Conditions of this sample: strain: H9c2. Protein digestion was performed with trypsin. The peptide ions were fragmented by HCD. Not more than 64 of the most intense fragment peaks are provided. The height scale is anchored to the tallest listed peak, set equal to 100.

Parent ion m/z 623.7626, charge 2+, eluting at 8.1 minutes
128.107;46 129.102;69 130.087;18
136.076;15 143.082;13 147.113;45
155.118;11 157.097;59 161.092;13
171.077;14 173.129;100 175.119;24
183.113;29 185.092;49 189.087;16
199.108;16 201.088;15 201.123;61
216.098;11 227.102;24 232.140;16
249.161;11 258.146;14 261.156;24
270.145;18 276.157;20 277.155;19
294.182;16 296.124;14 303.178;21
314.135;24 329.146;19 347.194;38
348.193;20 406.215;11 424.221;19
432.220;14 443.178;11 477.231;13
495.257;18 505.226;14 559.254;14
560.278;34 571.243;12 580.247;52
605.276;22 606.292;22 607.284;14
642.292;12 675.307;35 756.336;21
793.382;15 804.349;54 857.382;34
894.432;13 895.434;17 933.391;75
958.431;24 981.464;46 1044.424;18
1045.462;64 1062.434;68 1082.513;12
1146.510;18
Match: SPEEEDQEAGR, probability 99%
PTMs: none; Elemental formula: C48H75N15O24; Mass error: -0.2 ppm; Intensity explained: 35%; Bonds covered: 10 of 10; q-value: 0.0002; Neutral mass: 1245.511 Da
Fragment matches: 933.391 [y8]; 1062.434 [y9]; 157.097 [a2]; 804.349 [y7]; 580.247 [y10^2]; 185.092 [b2]; 675.307 [y6]; 560.278 [y5]; 175.119 [y1]; 314.135 [b3]; 303.178 [y3]; 329.146 [int. QEA]; 1044.424 [y9-18]; 232.140 [y2]; 432.220 [y4]; 296.124 [b3-18]; 571.243 [y10-18^2]; 443.178 [b4]
Probable second peptide in the scan: VTSTTNM(+15.99)AYNK (2+), giving 147.113 [y1]; 201.123 [b2]; 261.156 [y2]; 424.221 [y3]; 495.257 [y4]; 642.292 [y5]; 756.336 [y6]; 857.382 [y7]; 958.431 [y8]; 1045.462 [y9]; 1146.510 [y10]